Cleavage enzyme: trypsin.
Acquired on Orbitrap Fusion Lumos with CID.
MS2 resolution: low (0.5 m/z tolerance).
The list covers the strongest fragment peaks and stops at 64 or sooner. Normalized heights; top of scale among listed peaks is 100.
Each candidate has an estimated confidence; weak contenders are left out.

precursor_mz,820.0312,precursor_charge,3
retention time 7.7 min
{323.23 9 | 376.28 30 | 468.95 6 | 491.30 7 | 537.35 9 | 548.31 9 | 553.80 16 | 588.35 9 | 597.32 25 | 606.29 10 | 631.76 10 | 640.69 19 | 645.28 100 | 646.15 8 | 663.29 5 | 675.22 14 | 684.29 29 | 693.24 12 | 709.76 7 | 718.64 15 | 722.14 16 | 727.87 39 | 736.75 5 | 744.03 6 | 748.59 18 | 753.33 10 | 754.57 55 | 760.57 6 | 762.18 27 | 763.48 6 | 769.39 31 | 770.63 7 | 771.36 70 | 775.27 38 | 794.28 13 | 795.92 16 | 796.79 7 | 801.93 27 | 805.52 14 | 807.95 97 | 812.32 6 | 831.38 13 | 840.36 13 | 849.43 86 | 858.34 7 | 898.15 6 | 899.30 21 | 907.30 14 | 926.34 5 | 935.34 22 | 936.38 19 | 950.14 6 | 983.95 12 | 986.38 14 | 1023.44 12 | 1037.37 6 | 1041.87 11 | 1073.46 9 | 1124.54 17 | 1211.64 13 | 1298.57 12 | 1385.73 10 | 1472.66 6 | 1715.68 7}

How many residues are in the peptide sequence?
Length: 21 residues.

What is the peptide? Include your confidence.
(tmt)-DSGSSSVSSTSSSSSSS(ph)PGDK(tmt)
Reliability: strong
Lower-ranked matches: none

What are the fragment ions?
323.23	y4(2+)
376.28	y1
468.95	b8(2+)
491.30	y2
537.35	y8(2+)
548.31	y3
553.80	b10-H2O(2+)
597.32	b11-H2O(2+)
606.29	b11(2+)
640.69	b12-H2O(2+)
645.28	y4
646.15	y4 iso1
663.29	b5
684.29	b13-H2O(2+)
693.24	b13(2+)
718.64	y12(2+)
727.87	b14-H2O(2+)
736.75	b14(2+)
762.18	y13(2+)
771.36	b15-H2O(2+)
794.28	y5-H2O
805.52	y14(2+)
812.32	y5
831.38	b7-H2O
849.43	b7
858.34	b17-H3PO4(2+)
899.30	y6
907.30	b17(2+)
935.34	b19-H3PO4(2+)
986.38	y7
1023.44	b9
1041.87	b20(2+)
1073.46	y8
1124.54	b10
1211.64	b11
1298.57	b12
1385.73	b13
1472.66	b14
1715.68	b17-H3PO4